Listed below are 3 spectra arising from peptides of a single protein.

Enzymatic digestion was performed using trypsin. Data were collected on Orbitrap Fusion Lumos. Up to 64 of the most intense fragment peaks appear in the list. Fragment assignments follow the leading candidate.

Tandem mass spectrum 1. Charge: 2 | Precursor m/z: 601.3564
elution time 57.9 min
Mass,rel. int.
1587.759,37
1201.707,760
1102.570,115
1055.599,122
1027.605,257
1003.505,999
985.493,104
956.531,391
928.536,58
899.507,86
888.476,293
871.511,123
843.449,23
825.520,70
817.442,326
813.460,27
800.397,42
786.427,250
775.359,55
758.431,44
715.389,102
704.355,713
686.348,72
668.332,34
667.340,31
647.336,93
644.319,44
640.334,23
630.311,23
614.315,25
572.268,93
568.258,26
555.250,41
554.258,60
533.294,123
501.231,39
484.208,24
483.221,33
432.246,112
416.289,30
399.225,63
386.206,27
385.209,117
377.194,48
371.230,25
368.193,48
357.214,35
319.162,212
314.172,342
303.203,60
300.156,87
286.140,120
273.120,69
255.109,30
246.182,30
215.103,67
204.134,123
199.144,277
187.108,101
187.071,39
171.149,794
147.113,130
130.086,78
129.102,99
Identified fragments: 147.113 -> y(1), 246.182 -> y(2), 303.203 -> y(3), 416.289 -> y(4), 825.520 -> y(9), 377.194 -> b(3), 715.389 -> b(7), 786.427 -> b(8), 899.507 -> b(9), 956.531 -> b(10), 1055.599 -> b(11), 129.102 -> y(1)-H2O, 130.086 -> y(1)-NH3, 758.431 -> a(8), 871.511 -> a(9), 928.536 -> a(10), 1027.605 -> a(11), 1201.707 -> precursor
Proposed sequence: GYRPGAIALGVK (confidence 99%)
Apparently also in the isolation window: VVDALGNTIDGK (2+), giving 199.144 -> b(2), 204.134 -> y(2), 314.172 -> b(3), 319.162 -> y(3), 385.209 -> b(4), 432.246 -> y(4), 533.294 -> y(5), 647.336 -> y(6), 704.355 -> y(7), 817.442 -> y(8), 888.476 -> y(9), 1003.505 -> y(10), 1102.570 -> y(11)

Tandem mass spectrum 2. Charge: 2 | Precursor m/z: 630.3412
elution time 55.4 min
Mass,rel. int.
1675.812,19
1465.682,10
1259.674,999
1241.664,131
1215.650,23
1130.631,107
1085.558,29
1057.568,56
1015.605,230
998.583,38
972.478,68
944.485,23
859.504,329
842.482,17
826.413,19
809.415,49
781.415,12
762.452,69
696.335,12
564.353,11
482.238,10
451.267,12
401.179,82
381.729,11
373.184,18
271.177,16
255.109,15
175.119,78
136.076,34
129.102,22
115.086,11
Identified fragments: 175.119 -> y(1), 451.267 -> y(3), 564.353 -> y(4), 762.452 -> y(6), 381.729 -> y(6)^2, 859.504 -> y(7), 1015.605 -> y(8), 1130.631 -> y(9), 401.179 -> b(3), 696.335 -> b(6), 809.415 -> b(7), 972.478 -> b(8), 1085.558 -> b(9), 271.177 -> y(2)-NH3, 842.482 -> y(7)-NH3, 998.583 -> y(8)-NH3, 373.184 -> a(3), 944.485 -> a(8), 1057.568 -> a(9), 1259.674 -> precursor, 136.076 -> imm Y
Proposed sequence: EDRPPTLYIR (confidence 99%)

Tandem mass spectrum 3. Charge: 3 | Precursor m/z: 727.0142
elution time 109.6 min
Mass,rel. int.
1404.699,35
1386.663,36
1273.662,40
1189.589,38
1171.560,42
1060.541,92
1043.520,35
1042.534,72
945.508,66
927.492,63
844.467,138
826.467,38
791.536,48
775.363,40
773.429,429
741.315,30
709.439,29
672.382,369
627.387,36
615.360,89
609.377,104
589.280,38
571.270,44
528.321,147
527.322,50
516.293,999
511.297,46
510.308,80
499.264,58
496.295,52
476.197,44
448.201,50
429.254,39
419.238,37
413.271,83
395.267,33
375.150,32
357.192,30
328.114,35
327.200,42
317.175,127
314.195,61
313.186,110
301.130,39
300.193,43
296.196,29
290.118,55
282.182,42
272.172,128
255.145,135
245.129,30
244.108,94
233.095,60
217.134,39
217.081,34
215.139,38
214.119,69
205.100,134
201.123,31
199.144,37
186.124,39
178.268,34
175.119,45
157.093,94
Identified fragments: 175.119 -> y(1), 272.172 -> y(2), 419.238 -> y(3), 516.293 -> y(4), 615.360 -> y(5), 672.382 -> y(6), 773.429 -> y(7), 844.467 -> y(8), 945.508 -> y(9), 1060.541 -> y(10), 1189.589 -> y(11), 233.095 -> b(2), 290.118 -> b(3), 476.197 -> b(4), 589.280 -> b(5), 775.363 -> b(6), 255.145 -> y(2)-NH3, 499.264 -> y(4)-NH3, 1042.534 -> y(10)-H2O, 1043.520 -> y(10)-NH3, 1386.663 -> y(13)-H2O, 571.270 -> b(5)-H2O, 205.100 -> a(2), 448.201 -> a(4), 217.081 -> internal DT, 217.134 -> internal PF-CO, 244.108 -> internal GW, 245.129 -> internal PF, 301.130 -> internal WN, 357.192 -> internal GWL, 375.150 -> internal MGW
Proposed sequence: TMGWLWNTEDTATGVPFPR (confidence 99%)

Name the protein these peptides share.
DUF4776 domain-containing protein (g.10881, A0A1B6GNJ3, Cuerna arida).

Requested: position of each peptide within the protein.
TMGWLWNTEDTATGVPFPR (142-160), GYRPGAIALGVK (161-172), EDRPPTLYIR (221-230).

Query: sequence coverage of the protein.
41 of 340 residues (12%).